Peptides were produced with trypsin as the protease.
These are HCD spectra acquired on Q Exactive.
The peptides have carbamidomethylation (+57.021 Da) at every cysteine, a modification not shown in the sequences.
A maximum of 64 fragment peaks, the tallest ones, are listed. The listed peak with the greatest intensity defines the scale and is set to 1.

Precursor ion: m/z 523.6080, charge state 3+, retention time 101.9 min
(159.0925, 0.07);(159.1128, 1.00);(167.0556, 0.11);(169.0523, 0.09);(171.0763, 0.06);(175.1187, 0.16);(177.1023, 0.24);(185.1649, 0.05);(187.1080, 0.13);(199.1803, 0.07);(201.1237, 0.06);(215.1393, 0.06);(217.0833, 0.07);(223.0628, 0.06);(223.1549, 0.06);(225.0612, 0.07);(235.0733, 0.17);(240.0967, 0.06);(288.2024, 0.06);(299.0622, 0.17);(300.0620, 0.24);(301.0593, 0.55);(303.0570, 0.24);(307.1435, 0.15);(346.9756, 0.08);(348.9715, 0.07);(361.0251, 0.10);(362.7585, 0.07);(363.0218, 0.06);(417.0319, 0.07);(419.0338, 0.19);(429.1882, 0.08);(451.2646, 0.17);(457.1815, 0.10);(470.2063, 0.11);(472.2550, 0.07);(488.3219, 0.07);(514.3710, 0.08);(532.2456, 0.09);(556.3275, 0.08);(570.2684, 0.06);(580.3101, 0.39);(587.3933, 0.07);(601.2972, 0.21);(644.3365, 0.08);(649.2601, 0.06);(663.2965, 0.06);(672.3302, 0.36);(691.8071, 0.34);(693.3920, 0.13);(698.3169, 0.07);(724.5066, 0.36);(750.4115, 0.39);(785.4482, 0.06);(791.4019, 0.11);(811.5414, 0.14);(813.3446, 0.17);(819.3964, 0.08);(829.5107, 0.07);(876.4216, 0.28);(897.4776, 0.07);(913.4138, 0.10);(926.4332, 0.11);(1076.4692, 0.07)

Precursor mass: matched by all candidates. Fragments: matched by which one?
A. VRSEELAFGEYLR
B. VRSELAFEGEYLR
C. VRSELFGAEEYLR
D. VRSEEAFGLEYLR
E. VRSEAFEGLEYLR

D = VRSEEAFGLEYLR. b and y ions that find a matching peak: 6 for A, 5 for B, 5 for C, 12 for D and 9 for E.

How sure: high
What each peak is: 750.41 y_6, 580.31 y_4, 672.33 b_6, 876.42 b_8, 601.30 b_5, 451.26 y_3, 175.12 y_1, 693.39 y_5, 791.40 a_7, 644.34 a_6, 819.40 b_7, 897.48 y_7, 472.26 b_4, 288.20 y_2